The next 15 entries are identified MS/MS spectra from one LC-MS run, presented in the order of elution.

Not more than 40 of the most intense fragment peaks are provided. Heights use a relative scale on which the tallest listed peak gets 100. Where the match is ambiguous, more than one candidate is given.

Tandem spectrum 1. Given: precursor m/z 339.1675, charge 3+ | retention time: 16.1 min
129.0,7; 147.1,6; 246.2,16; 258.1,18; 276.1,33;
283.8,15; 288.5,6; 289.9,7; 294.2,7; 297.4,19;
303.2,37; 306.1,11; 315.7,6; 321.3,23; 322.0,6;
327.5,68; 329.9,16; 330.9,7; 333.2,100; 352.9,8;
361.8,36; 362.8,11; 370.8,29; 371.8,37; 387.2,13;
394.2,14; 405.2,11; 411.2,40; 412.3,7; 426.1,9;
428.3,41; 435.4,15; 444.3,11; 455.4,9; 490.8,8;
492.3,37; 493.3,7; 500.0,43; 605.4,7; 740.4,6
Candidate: C[Carbamidomethyl]IHLSEEK - high
Chemical formula: C42H70N12O15S
Intensity explained: 68%
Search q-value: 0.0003
Peak labels: 147.1 -> y1 +K, 276.1 -> y2 +E, 405.2 -> y3 +E, 492.3 -> y4 +S, 605.4 -> y5 +L, 303.2 -> y5(2+), 371.8 -> y6(2+) +H, 428.3 -> y7(2+) +I, 411.2 -> b3 +C[Carbamidomethyl]IH, 306.1 -> b5(2+) +LS, 740.4 -> b6 +E, 370.8 -> b6(2+), 435.4 -> b7(2+) +E, 129.0 -> y1-18, 258.1 -> y2-18, 387.2 -> y3-18, 294.2 -> y5-18(2+), 297.4 -> b5-18(2+), 361.8 -> b6-18(2+), 426.1 -> b7-18(2+), 246.2 -> a2, 333.2 -> precursor-18(3+), 412.3 -> b3 iso1, 493.3 -> y4 iso1

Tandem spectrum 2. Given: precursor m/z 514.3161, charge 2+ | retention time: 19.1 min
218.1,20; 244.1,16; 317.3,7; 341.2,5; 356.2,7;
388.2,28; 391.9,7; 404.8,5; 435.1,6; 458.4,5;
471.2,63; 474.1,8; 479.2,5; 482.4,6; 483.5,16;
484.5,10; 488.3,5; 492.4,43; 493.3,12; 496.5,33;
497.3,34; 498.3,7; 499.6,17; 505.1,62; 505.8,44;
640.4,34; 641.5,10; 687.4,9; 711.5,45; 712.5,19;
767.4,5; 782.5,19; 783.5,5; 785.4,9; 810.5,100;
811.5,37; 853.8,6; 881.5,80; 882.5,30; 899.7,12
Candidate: LARAVEAVAK - high
Chemical formula: C45H82N14O13
Intensity explained: 57%
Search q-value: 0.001
Peak labels: 218.1 -> y2 +AK, 317.3 -> y3 +V, 388.2 -> y4 +A, 687.4 -> y7 +AVE, 341.2 -> b3 +LAR, 640.4 -> b6 +AVE, 711.5 -> b7 +A, 356.2 -> b7(2+), 810.5 -> b8 +V, 881.5 -> b9 +A, 782.5 -> a8, 505.1 -> precursor-18(2+), 641.5 -> b6 iso1, 712.5 -> b7 iso1, 811.5 -> b8 iso1, 882.5 -> b9 iso1

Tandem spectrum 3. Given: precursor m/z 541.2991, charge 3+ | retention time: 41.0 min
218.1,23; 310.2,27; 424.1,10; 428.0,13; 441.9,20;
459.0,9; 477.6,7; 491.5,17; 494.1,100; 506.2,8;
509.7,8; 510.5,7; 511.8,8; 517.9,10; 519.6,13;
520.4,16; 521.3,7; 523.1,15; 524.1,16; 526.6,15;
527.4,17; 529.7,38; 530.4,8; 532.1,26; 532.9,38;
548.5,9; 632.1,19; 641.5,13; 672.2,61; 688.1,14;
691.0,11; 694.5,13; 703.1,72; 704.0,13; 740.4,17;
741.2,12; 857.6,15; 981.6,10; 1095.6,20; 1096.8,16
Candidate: AAHGLRYIVNPPDAK - fairly high
Chemical formula: C73H116N22O20
Intensity explained: 52%
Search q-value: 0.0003
Peak labels: 218.1 -> y2 +AK, 527.4 -> y5 +PPD, 641.5 -> y6 +N, 672.2 -> y12(2+), 494.1 -> y13(3+) +H, 517.9 -> y14(3+) +A, 441.9 -> b8(2+), 981.6 -> b9 +V, 491.5 -> b9(2+), 1095.6 -> b10 +N, 548.5 -> b10(2+), 703.1 -> b13(2+) +PPD, 511.8 -> y14-18(3+), 740.4 -> y7 or y13(2+), 1096.8 -> b10 iso1

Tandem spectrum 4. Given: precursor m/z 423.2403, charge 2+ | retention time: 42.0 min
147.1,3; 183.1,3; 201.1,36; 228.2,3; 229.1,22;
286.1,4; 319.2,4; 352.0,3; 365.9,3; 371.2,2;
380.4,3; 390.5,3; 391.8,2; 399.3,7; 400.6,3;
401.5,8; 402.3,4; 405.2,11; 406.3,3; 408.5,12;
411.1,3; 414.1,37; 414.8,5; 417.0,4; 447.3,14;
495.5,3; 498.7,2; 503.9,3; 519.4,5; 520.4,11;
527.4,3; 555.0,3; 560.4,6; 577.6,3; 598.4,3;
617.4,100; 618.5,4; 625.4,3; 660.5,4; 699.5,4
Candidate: DLGLQATK - high
Chemical formula: C36H64N10O13
Intensity explained: 69%
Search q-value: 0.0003
Peak labels: 147.1 -> y1 +K, 319.2 -> y3 +AT, 447.3 -> y4 +Q, 560.4 -> y5 +L, 617.4 -> y6 +G, 229.1 -> b2 +DL, 286.1 -> b3 +G, 399.3 -> b4 +L, 527.4 -> b5 +Q, 598.4 -> b6 +A, 699.5 -> b7 +T, 201.1 -> a2, 414.1 -> precursor-18(2+), 618.5 -> y6 iso1

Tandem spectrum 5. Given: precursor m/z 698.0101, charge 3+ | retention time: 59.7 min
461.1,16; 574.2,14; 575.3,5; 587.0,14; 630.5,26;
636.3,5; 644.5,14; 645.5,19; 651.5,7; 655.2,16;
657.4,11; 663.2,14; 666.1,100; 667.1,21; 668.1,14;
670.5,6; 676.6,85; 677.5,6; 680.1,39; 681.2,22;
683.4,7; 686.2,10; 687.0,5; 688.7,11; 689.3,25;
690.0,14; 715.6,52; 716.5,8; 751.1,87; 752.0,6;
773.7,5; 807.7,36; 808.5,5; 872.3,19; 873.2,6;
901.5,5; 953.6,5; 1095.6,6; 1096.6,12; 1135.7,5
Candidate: EGYELAAVSGYRSYDRQK - high
Chemical formula: C91H138N26O31
Intensity explained: 45%
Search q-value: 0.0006
Peak labels: 587.0 -> y9(2+), 630.5 -> y10(2+) +S, 680.1 -> y11(2+) +V, 715.6 -> y12(2+) +A, 751.1 -> y13(2+) +A, 807.7 -> y14(2+) +L, 872.3 -> y15(2+) +E, 953.6 -> y16(2+) +Y, 636.3 -> y16(3+), 655.2 -> y17(3+) +G, 663.2 -> b6, 574.2 -> b5-18, 683.4 -> b13-18(2+), 461.1 -> b4-18 or b9(2+), 575.3 -> b5-18 iso1

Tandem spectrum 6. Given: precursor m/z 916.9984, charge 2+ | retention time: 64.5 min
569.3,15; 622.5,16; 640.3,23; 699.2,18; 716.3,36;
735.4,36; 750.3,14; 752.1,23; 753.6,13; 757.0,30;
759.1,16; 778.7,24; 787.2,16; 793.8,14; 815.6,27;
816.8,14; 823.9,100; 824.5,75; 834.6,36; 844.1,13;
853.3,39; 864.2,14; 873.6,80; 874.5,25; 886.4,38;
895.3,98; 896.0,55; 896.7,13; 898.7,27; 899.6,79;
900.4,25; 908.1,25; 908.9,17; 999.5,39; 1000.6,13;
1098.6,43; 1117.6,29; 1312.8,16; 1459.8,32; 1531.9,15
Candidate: ADIKREGNDVTLFAVGK - fairly high
Chemical formula: C80H133N23O26
Intensity explained: 27%
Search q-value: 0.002
Peak labels: 735.4 -> y7, 834.6 -> y8 +V, 823.9 -> y15(2+), 999.5 -> b9, 1098.6 -> b10 +V, 1312.8 -> b12 +TL, 1459.8 -> b13 +F, 844.1 -> b16(2+) +AVG, 908.1 -> precursor-18(2+), 1000.6 -> b9 iso1

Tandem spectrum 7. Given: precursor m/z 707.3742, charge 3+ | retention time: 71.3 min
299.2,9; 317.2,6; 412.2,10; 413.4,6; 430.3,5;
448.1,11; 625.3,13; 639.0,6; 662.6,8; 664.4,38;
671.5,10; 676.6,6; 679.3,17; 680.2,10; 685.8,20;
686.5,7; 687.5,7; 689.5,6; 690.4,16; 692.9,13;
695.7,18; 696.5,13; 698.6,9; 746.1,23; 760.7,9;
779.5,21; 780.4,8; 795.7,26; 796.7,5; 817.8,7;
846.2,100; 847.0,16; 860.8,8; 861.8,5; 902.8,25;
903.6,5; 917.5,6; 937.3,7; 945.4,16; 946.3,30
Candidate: DNSITVVDNGRGIPVGIHEK - fairly high
Chemical formula: C90H150N28O31
Intensity explained: 57%
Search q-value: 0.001
Peak labels: 779.5 -> y7, 639.0 -> y12(2+), 746.1 -> y14(2+) +VD, 795.7 -> y15(2+) +V, 846.2 -> y16(2+) +T, 902.8 -> y17(2+) +I, 946.3 -> y18(2+) +S, 317.2 -> b3 +DNS, 430.3 -> b4 +I, 671.5 -> b13(2+), 664.4 -> y6-18, 687.5 -> y13-18(2+), 299.2 -> b3-18, 412.2 -> b4-18, 662.6 -> b13-18(2+), 780.4 -> y7 iso1

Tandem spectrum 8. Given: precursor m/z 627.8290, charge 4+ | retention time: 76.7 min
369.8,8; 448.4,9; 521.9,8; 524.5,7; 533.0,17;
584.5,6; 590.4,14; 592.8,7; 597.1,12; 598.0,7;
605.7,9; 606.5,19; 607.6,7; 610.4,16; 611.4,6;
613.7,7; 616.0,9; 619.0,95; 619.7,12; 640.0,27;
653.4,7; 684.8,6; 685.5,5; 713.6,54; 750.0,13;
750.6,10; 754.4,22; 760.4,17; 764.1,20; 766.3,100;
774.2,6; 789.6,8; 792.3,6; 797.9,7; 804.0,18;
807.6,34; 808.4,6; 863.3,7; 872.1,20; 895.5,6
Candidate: VLNRLGIESTFVDTSSREEVEK - fairly high
Chemical formula: C107H178N30O39
Intensity explained: 51%
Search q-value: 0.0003
Peak labels: 789.6 -> y6, 590.4 -> y10(2+), 640.0 -> y11(2+) +V, 713.6 -> y12(2+) +F, 764.1 -> y13(2+) +T, 807.6 -> y14(2+) +S, 872.1 -> y15(2+) +E, 804.0 -> y21(3+), 653.4 -> b6, 895.5 -> b8 +IE, 448.4 -> b8(2+), 616.0 -> b11(2+) +STF, 533.0 -> y9(2+) or y14-18(3+), 766.3 -> y20(3+) or b7

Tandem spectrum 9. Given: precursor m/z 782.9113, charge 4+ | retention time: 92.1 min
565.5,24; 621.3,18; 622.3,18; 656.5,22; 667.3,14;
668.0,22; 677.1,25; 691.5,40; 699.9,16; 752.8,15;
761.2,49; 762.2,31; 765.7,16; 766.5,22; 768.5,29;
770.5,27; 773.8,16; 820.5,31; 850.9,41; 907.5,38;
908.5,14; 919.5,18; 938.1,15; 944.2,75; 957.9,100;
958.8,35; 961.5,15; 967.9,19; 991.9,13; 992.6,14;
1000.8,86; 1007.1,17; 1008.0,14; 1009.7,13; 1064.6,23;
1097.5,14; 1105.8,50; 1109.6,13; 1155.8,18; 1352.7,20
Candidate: NGGASSSADVSREGVQRDILPIVEGSTVVTK - fairly high
Chemical formula: C130H222N40O49
Intensity explained: 33%
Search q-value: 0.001
Peak labels: 691.5 -> y7, 820.5 -> y8 +E, 919.5 -> y9 +V, 565.5 -> y11(2+) +PI, 967.9 -> y28(3+), 1000.8 -> b20(2+), 699.9 -> b21(3+) +P, 1105.8 -> b22(2+) +I, 944.2 -> b19(2+) or y27(3+)

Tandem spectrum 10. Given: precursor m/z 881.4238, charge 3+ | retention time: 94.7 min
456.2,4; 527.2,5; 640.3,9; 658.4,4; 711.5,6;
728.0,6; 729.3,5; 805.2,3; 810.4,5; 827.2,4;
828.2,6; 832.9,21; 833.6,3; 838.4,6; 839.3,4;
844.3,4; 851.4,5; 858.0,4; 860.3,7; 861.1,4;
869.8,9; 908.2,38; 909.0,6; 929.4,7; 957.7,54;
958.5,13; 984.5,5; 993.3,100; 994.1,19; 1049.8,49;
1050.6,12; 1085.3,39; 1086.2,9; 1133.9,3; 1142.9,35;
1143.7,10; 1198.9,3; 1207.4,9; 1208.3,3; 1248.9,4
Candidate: AGTEDALAVNMDLEFERNAERYK - fairly high
Chemical formula: C112H176N32O40S
Intensity explained: 73%
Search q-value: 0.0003
Peak labels: 728.0 -> y11(2+), 908.2 -> y14(2+) +NMD, 957.7 -> y15(2+) +V, 993.3 -> y16(2+) +A, 1049.8 -> y17(2+) +L, 1085.3 -> y18(2+) +A, 1142.9 -> y19(2+) +D, 1207.4 -> y20(2+) +E, 805.2 -> y20(3+), 658.4 -> b7, 729.3 -> b8 +A, 828.2 -> b9 +V, 456.2 -> b5-18, 527.2 -> b6-18, 640.3 -> b7-18, 711.5 -> b8-18, 810.4 -> b9-18, 832.9 -> b22(3+) or y21-18(3+)

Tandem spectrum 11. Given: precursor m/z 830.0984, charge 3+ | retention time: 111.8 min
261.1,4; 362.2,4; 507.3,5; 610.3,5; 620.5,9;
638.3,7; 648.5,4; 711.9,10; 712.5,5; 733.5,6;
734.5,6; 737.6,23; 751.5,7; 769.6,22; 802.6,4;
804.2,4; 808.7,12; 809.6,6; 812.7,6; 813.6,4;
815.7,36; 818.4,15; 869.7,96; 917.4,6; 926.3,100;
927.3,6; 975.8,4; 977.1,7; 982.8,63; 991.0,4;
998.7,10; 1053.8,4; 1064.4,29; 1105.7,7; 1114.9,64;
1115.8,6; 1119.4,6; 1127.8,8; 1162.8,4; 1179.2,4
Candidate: METYILSLDQGTTSSRAILFNK - fairly high
Chemical formula: C109H178N28O36S
Intensity explained: 71%
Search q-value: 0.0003
Peak labels: 711.9 -> y13(2+), 769.6 -> y14(2+) +D, 869.7 -> y16(2+) +SL, 926.3 -> y17(2+) +L, 982.8 -> y18(2+) +I, 1064.4 -> y19(2+) +Y, 1179.2 -> y21(2+) +ET, 362.2 -> b3 +MET, 638.3 -> b5 +YI, 751.5 -> b6 +L, 737.6 -> y20-18(3+), 507.3 -> b4-18, 620.5 -> b5-18, 733.5 -> b6-18, 1114.9 -> y20(2+) or b20(2+)

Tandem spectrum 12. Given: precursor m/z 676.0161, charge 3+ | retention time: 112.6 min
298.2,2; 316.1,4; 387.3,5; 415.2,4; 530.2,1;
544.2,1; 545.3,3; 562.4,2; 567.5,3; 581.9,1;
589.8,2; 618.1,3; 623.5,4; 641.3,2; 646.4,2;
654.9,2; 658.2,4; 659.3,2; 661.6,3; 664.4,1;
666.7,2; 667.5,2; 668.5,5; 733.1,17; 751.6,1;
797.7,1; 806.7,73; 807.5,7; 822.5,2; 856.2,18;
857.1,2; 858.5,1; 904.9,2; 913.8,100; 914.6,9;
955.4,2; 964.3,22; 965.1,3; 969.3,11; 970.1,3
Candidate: VTDVFETTFGAPDMRLVK - high
Chemical formula: C91H144N22O28S
Intensity explained: 76%
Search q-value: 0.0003
Peak labels: 567.5 -> y10(2+), 618.1 -> y11(2+) +T, 668.5 -> y12(2+) +T, 733.1 -> y13(2+) +E, 806.7 -> y14(2+) +F, 856.2 -> y15(2+) +V, 913.8 -> y16(2+) +D, 964.3 -> y17(2+) +T, 316.1 -> b3 +VTD, 415.2 -> b4 +V, 298.2 -> b3-18, 387.3 -> a4

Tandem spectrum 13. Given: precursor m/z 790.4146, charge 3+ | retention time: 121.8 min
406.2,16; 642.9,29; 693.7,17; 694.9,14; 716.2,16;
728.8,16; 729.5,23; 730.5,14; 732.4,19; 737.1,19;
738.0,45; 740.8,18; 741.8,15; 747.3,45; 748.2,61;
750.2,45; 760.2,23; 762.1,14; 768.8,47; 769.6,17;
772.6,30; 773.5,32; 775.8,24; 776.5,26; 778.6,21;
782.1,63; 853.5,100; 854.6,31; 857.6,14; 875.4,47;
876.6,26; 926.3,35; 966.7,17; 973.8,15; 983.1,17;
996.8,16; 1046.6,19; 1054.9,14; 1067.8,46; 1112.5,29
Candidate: QTIFSGIQPSGSVTLGNYIGAMK - fairly high
Chemical formula: C105H169N27O33S
Intensity explained: 49%
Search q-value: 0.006
Peak labels: 406.2 -> y4, 853.5 -> y8, 966.7 -> y9 +L, 1067.8 -> y10 +T, 748.2 -> y15(2+), 747.3 -> b7, 875.4 -> b8 +Q, 926.3 -> b18(2+), 1046.6 -> b21(2+) +IGA, 642.9 -> b13-18(2+), 750.2 -> b15-18(2+), 973.8 -> b19-18(2+), 778.6 -> b16-18(2+) or y7-18, 854.6 -> y8 iso1, 876.6 -> b8 iso1

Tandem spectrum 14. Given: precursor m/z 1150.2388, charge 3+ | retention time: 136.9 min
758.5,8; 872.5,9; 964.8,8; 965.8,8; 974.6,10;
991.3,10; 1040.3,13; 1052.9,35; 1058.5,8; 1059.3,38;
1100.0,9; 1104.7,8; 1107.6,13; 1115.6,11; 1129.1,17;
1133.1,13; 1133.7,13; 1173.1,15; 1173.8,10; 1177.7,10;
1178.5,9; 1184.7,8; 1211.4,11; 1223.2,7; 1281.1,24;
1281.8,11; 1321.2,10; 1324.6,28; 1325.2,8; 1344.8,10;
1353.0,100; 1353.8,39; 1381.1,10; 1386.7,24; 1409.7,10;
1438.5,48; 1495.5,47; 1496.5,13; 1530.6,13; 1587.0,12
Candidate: YLLANGLGSDTDIAVQDDIEEEESLDIVRQK - fairly high
Chemical formula: C147H238N38O57
Intensity explained: 36%
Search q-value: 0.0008
Peak labels: 758.5 -> y6, 1223.2 -> y21(2+), 1324.6 -> y23(2+) +SD, 1353.0 -> y24(2+) +G, 1530.6 -> y28(2+), 1587.0 -> y29(2+) +L, 1052.9 -> b20(2+), 964.8 -> y16-18(2+), 872.5 -> b9-17, 1386.7 -> b14-18, 1058.5 -> y18(2+) or y29(3+)

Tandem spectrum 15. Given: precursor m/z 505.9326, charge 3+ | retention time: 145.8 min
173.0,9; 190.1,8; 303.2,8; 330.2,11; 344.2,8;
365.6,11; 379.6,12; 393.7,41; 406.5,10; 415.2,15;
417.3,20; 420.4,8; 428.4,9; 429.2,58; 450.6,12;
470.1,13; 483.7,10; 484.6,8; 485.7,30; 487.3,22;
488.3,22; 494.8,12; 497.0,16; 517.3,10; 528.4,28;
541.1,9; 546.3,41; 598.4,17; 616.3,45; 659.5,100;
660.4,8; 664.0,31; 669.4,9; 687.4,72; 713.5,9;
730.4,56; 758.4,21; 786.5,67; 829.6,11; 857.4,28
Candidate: GMEQAVNVAIENLK - fairly high
Chemical formula: C64H110N18O22S
Intensity explained: 40%
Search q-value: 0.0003
Peak labels: 687.4 -> y6, 786.5 -> y7 +V, 393.7 -> y7(2+), 517.3 -> b5, 365.6 -> b7(2+) +VN, 829.6 -> b8 +V, 415.2 -> b8(2+), 669.4 -> y6-18, 429.2 -> b4-17, 406.5 -> b8-18(2+), 450.6 -> b9(2+) or y8(2+), 598.4 -> y5-18 or b6-18, 616.3 -> y5 or b6

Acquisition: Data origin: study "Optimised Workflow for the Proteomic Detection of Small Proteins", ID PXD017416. Sample origin: Bacillus subtilis subsp. subtilis str. 168. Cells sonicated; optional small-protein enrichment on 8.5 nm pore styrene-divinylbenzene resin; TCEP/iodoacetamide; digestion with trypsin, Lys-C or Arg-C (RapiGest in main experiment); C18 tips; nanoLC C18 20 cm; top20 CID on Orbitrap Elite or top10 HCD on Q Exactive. Sample details: strain: 168 trp+; material: cells; extract: Lys-C digest; method: LTQ Orbitrap Elite, CID. Proteolytic enzyme: trypsin. Peptide fragmentation: CID. Fragment m/z values are accurate only to about 0.5.